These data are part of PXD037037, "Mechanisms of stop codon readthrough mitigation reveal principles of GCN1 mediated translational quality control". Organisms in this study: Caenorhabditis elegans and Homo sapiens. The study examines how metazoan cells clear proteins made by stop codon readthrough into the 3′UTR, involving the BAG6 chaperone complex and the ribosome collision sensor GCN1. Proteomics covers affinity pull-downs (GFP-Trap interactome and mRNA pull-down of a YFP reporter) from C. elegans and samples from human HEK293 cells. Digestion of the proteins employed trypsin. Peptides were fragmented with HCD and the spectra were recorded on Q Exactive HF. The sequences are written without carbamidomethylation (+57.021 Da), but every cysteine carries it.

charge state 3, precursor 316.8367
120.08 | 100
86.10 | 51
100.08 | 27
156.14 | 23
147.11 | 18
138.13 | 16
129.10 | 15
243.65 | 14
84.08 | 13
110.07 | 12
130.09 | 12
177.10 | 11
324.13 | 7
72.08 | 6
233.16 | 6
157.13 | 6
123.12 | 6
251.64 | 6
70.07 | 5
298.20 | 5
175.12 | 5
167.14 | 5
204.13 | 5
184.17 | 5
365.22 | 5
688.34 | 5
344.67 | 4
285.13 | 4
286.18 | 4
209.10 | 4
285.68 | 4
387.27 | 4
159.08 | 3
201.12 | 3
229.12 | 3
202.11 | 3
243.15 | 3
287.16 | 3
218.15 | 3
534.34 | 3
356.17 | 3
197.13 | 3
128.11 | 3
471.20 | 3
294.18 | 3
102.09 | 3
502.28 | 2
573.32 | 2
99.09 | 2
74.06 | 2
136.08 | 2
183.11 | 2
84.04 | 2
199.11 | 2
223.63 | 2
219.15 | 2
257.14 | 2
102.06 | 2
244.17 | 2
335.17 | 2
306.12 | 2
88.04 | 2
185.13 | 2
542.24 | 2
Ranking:
* FLDAHFAK: confident, 99%
Mods: none
Calculated monoisotopic mass: 947.4865 Da
Matched intensity: 60%
Cleavages seen: 6 of 7
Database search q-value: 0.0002
Species: Caenorhabditis elegans
Peak labels: y1^2+ = 74.06, imm(K-NH3) = 84.08, imm(L/I) = 86.10, imm(D) = 88.04, imm(H) = 110.07, imm(F) = 120.08, y1-H2O = 129.10, y1-NH3 = 130.09, y1 = 147.11, y3^2+ = 183.11, y2-NH3 = 201.12, int. AH = 209.10, y2 = 218.15, int. LD = 229.12, a2 = 233.16, b2-H2O = 243.15, y4^2+ = 251.64, int. HF-CO = 257.14, int. HF = 285.13, y5^2+ = 287.16, int. DAH = 324.13, y6^2+ = 344.67, int. AHF = 356.17, y3 = 365.22, int. DAHF = 471.20, y4 = 502.28, y5 = 573.32, y6 = 688.34